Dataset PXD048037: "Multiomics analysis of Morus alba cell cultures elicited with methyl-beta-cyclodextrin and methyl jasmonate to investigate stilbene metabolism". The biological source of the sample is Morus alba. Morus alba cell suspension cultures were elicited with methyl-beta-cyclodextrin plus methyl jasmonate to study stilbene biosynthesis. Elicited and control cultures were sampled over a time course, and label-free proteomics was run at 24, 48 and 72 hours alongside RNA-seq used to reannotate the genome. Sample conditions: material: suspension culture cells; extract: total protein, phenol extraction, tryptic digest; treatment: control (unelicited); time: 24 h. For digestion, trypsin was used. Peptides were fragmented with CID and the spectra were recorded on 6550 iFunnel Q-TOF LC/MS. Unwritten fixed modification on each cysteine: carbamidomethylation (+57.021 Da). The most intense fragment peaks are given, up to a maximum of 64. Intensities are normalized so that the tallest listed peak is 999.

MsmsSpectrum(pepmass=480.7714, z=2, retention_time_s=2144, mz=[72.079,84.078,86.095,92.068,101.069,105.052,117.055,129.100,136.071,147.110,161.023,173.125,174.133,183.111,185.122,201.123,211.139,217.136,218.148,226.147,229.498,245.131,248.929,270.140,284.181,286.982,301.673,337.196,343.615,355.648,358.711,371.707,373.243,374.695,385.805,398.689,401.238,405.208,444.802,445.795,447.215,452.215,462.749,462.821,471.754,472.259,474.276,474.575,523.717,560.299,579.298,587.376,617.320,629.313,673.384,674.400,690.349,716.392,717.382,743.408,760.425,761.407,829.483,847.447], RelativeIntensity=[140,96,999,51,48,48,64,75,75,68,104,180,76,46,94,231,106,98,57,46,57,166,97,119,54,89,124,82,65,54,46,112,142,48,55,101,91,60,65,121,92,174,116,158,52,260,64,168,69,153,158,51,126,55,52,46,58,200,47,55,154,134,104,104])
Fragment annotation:
* 218.148 = y2 +AK
* 447.215 = y4 +ND
* 560.299 = y5 +L
* 673.384 = y6 +I
* 337.196 = y6(2+)
* 760.425 = y7 +S
* 847.447 = y8 +S
* 201.123 = b2 +LS
* 401.238 = b4 +SI
* 129.100 = y1-H2O
* 371.707 = y7-H2O(2+)
* 183.111 = b2-H2O
* 270.140 = b3-H2O
* 373.243 = a4
* 472.259 = parent-NH3(2+)
* 86.095 = immonium L/I
Likeliest peptide: LSSILNDAK
Reliability: firm
Other possibilities: none
Calculated mass: 959.5288 Da
Bond coverage: 6 of 8
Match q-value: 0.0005
Precursor neutral mass: 959.528 Da
Order not shown by the fragments: N6-D7, A8-K9